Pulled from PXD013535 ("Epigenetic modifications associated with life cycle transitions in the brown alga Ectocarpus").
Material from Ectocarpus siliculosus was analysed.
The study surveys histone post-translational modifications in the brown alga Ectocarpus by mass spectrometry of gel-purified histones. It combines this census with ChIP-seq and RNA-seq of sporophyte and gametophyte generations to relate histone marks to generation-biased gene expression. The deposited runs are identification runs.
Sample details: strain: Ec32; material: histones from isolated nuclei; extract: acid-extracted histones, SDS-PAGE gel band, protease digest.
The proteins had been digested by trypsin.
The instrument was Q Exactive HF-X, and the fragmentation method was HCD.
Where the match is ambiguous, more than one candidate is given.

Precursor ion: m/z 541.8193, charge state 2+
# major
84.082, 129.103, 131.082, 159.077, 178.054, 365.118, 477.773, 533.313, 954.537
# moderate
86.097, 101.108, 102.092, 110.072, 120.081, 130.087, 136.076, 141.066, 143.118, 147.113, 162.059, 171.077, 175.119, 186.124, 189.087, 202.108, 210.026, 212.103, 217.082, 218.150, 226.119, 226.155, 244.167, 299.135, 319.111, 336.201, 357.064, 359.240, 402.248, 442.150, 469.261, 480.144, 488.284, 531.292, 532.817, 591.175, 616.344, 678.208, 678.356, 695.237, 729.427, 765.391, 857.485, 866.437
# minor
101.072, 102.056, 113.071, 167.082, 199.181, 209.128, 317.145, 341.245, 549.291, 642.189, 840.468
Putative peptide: KPQLQEIAR (secure)
Calculated mass: 1081.6244 Da; Bonds covered: 7 of 8; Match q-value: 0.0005; Source protein: PsbP C-terminal domain-containing protein (Esi_0368_0002, D8LLI1); Order not shown by the fragments: I7-A8
Peaks accounted for:
  175.119 y1 +R
  359.240 y3 +IA
  488.284 y4 +E
  616.344 y5 +Q
  729.427 y6 +L
  857.485 y7 +Q
  954.537 y8 +P
  477.773 y8(2+)
  226.155 b2 +KP
  469.261 y8-NH3(2+)
  209.128 b2-NH3
  336.201 b3-H2O
  101.108 a1
  532.817 parent-H2O(2+)
  84.082 imm K-NH3
  86.097 imm L/I
  101.072 imm Q
  102.056 imm E